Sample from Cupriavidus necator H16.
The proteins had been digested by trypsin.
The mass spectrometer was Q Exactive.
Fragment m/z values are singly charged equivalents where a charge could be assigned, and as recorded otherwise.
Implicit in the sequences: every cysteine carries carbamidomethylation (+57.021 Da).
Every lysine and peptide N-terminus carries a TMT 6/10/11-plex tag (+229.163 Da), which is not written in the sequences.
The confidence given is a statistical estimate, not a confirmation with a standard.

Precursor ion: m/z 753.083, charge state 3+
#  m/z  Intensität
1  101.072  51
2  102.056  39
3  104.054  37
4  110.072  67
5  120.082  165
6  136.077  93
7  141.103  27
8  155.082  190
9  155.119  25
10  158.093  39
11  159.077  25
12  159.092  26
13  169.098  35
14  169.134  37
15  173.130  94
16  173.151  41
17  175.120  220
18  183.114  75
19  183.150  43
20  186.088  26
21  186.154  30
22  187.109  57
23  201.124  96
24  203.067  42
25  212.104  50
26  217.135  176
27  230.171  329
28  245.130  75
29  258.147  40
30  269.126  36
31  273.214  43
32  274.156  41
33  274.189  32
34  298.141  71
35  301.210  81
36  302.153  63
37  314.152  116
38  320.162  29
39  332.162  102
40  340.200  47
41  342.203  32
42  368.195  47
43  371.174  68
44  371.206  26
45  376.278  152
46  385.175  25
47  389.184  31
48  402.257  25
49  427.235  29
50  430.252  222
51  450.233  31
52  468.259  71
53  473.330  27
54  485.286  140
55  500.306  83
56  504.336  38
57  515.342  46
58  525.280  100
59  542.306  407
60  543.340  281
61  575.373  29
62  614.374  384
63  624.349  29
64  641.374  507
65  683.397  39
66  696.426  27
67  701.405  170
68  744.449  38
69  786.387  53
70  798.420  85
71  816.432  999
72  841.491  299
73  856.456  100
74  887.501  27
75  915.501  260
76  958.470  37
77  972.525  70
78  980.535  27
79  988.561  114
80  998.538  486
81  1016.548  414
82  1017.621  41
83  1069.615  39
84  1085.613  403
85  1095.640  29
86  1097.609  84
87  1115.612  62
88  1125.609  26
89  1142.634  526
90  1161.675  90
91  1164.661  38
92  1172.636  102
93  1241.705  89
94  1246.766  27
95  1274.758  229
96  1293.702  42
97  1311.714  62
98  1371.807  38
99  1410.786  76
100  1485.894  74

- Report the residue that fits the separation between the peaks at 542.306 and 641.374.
  Peak-to-peak difference 99.068; matches valine (V), residue mass 99.068.

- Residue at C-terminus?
  R (arginine).

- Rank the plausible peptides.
  * AELASDVTVGPFSIVGPNVR (99%)

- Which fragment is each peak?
  Imm-E: 102.056
Imm-F: 120.082
internal GP: 155.082
y(1)-NH3: 158.093
internal AS: 159.077
internal VT-CO: 173.130
y(1): 175.120
internal VT-H2O: 183.114
internal VT: 201.124
internal SD: 203.067
internal PN: 212.104
internal PF-CO: 217.135
tag ion: 230.171
internal PF: 245.130
internal TVG: 258.147
internal GPN: 269.126
a(1): 273.214
y(2): 274.189
b(1): 301.210
internal GPF: 302.153
internal PFS-H2O: 314.152
internal PFS: 332.162
internal VGPN: 368.195
y(3)-NH3: 371.206
internal GPFS: 389.184
a(2): 402.257
b(2): 430.252
y(4)-NH3: 468.259
y(4): 485.286
a(3): 515.342
y(5)-NH3: 525.280
y(5): 542.306
b(3): 543.340
b(4): 614.374
y(6)-NH3: 624.349
y(6): 641.374
b(5)-H2O: 683.397
b(5): 701.405
b(6)-H2O: 798.420
b(6): 816.432
y(8): 841.491
a(7): 887.501
b(7): 915.501
y(9): 988.561
b(8)-H2O: 998.538
b(8): 1016.548
y(10): 1085.613
b(9)-H2O: 1097.609
b(9): 1115.612
y(11)-NH3: 1125.609
y(11): 1142.634
b(10): 1172.636
y(12): 1241.705